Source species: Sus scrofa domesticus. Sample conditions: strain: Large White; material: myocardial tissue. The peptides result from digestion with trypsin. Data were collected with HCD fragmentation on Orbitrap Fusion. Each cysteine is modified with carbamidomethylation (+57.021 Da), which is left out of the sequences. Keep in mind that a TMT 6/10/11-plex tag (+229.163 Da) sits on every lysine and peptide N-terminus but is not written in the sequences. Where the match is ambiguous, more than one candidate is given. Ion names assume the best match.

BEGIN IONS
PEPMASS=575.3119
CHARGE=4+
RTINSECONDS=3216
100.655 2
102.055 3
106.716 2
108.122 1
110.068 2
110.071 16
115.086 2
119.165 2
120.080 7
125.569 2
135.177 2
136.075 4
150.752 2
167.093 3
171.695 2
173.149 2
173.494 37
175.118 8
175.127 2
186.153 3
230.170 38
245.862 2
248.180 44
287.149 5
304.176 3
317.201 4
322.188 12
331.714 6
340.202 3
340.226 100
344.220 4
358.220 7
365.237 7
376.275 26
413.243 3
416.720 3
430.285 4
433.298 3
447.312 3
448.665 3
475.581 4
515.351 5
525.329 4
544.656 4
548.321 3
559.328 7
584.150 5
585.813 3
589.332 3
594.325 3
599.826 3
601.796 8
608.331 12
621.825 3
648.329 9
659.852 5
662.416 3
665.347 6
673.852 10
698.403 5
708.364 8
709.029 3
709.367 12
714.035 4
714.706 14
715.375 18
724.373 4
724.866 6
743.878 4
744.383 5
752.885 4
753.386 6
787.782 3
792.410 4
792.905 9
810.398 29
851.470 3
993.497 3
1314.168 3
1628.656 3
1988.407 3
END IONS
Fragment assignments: 376.275 -> y1+ +K, 340.226 -> y3++ +FR, 585.813 -> y8++, 708.364 -> y11++ +SSA, 743.878 -> y12++ +A, 792.410 -> y13++ +P, 317.201 -> b1+ +S, 430.285 -> b2+ +L, 559.328 -> b3+ +E, 358.220 -> b4++ +R, 608.331 -> b10++, 673.852 -> b11++ +M, 709.367 -> b12++ +A, 752.885 -> b13++ +S, 810.398 -> b14++ +D, 515.351 -> y2-NH3+, 662.416 -> y3-NH3+, 331.714 -> y3-NH3++, 698.403 -> b4-NH3+, 304.176 -> internal-FR, 102.055 -> immonium E, 120.080 -> immonium F, 230.170 -> cleaved tag, 744.383 -> y12++ isotope, 753.386 -> b13++ isotope
Shortlist:
1. SLERPASSASMASDFRK (prob. 99%)
Formula: C92[13C]8H166N26[15N]2O31S | Calculated mass: 2297.2204 Da | Precursor error: -0.8 ppm | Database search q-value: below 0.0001 | Measured neutral mass: 2297.218 Da